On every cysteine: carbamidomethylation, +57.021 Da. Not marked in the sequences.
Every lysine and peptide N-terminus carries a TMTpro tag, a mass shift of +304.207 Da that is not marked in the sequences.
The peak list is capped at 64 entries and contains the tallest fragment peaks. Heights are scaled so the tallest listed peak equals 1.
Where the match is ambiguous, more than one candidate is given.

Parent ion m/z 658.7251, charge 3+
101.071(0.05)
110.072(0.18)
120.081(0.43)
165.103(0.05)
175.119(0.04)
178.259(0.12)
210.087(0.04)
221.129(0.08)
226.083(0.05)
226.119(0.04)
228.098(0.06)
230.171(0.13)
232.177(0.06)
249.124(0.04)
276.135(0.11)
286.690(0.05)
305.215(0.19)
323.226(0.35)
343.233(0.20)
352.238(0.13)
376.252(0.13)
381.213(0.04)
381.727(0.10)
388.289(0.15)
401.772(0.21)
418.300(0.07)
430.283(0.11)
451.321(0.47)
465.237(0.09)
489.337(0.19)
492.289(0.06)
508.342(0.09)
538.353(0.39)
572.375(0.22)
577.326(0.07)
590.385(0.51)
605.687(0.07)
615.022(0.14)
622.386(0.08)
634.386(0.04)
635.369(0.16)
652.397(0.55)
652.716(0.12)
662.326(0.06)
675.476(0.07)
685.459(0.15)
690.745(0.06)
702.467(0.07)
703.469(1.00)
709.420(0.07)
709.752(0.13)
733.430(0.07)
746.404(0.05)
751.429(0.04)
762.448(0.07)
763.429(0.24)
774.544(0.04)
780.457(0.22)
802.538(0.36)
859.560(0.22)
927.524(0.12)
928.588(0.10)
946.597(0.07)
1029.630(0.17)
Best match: AITLVGSTFQNSK
Estimated probability: 99%
Alternative assignments: -
Theoretical neutral mass: 1973.1443 Da; Mass error: +4.7 ppm; Share of listed intensity explained: 67%; Backbone bonds with an ion: 12 of 12; Source protein: Myosin light chain kinase 3 (Mylk3, Q3UIZ8); Residues: 127-139; Observed mass: 1973.153 Da
Peak assignments: {"101.071": "immonium Q", "120.081": "immonium F", "221.129": "int TF-CO", "249.124": "int TF", "276.135": "int FQ", "305.215": "whole tag", "376.252": "b1", "381.727": "y4-H2O++", "451.321": "y1", "489.337": "b2", "538.353": "y2", "572.375": "b3-H2O", "590.385": "b3", "634.386": "y3-H2O", "635.369": "y3-NH3", "652.397": "y3", "652.716": "precursor-H2O+++", "675.476": "a4", "685.459": "b4-H2O", "703.469": "b4", "762.448": "y4-H2O", "763.429": "y4-NH3", "774.544": "a5", "780.457": "y4", "802.538": "b5", "859.560": "b6", "927.524": "y5", "928.588": "b7-H2O", "946.597": "b7", "1029.630": "b8-H2O"}

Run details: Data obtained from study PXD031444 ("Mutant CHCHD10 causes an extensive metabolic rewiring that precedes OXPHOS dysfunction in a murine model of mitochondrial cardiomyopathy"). The sample is from Mus musculus. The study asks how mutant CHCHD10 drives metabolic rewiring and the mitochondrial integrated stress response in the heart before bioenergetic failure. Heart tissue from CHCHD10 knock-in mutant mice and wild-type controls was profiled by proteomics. Recorded for this sample: material: heart. Proteins were cut into peptides with trypsin. Peptides were fragmented with HCD and the spectra were recorded on Orbitrap Fusion Lumos.